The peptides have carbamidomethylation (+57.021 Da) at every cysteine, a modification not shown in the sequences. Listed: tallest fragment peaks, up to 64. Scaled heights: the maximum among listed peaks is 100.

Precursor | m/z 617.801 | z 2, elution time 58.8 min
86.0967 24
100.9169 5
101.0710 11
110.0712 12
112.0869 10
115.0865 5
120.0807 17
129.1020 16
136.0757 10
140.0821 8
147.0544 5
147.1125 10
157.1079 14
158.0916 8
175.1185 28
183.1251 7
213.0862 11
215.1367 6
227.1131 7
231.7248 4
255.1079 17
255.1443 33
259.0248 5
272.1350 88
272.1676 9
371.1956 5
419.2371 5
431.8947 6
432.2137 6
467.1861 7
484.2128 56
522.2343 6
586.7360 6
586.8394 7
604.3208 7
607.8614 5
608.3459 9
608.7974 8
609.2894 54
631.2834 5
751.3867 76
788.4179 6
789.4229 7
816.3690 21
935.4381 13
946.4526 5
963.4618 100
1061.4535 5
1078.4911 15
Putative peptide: RDPDFGQFPR (99%)
Chemical formula: C55H79N17O16 | Theoretical neutral mass: 1233.5891 Da | Bonds covered: 7 of 9 | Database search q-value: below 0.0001 | From protein: 1,4-dihydroxy-2-naphthoyl-CoA synthase (menB, A0ABN3ZE98) | Measured neutral mass: 1233.587 Da
Peak assignments:
101.07	Imm-Q
112.09	Imm-R-NH3
120.08	Imm-F
157.11	y1-H2O
158.09	y1-NH3
175.12	y1
213.09	int. DP
255.11	b2-NH3
255.14	y2-NH3
272.14	b2
272.17	y2
419.24	y3
467.19	b4-NH3
484.21	b4
522.23	b9-NH3++
604.32	y5
608.80	parent-H2O++
609.29	parent-NH3++
631.28	b5
751.39	y6
816.37	b7
946.45	y8-NH3
963.46	y8
1061.45	y9-NH3
1078.49	y9

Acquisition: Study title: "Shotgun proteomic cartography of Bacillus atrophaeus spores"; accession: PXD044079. The sample under study is from Bacillus atrophaeus ATCC 9372. Sample conditions: strain: ATCC 9372; material: spores; extract: SDS-PAGE single band, trypsin digest. The peptides come from proteins digested with trypsin. Instrument for these spectra: Q Exactive HF.